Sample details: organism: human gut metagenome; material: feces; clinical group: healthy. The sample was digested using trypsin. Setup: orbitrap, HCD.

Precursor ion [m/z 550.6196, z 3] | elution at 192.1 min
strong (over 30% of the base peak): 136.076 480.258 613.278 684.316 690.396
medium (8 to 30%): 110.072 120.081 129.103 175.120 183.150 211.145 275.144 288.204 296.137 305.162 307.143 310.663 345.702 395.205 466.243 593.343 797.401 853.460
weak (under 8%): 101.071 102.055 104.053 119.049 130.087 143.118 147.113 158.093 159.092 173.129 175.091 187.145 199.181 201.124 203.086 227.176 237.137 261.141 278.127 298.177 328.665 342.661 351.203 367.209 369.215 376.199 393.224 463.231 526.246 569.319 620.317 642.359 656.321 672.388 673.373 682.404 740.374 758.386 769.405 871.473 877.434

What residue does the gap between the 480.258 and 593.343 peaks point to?
The residue matching the gap of 113.085 is leucine or isoleucine (L/I), residue mass 113.084.

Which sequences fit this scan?
SAHVAM(ox)ALYPLSAFR
How sure: high, 99%

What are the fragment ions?
imm(M) = 104.053, imm(H) = 110.072, imm(F) = 120.081, imm(Y) = 136.076, y1-NH3 = 158.093, internal LS-CO = 173.129, y1 = 175.120, internal PL-CO = 183.150, internal LS = 201.124, internal PL = 211.145, internal HV = 237.137, b3-H2O = 278.127, b3 = 296.137, internal PLS = 298.177, y2-NH3 = 305.162, b6++ = 307.143, b7++ = 342.661, y6++ = 345.702, a4 = 367.209, internal PLSA = 369.215, y3-NH3 = 376.199, y3 = 393.224, b4 = 395.205, y4-NH3 = 463.231, b5 = 466.243, y4 = 480.258, y5 = 593.343, b6 = 613.278, b12-H2O++ = 620.317, a7 = 656.321, y6-H2O = 672.388, y6-NH3 = 673.373, b7 = 684.316, y6 = 690.396, a8 = 769.405, b8 = 797.401, y7 = 853.460

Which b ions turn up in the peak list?
b3, b4, b5, b6, b7 and b8.

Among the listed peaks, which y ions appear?
y1, y3, y4, y5, y6 and y7.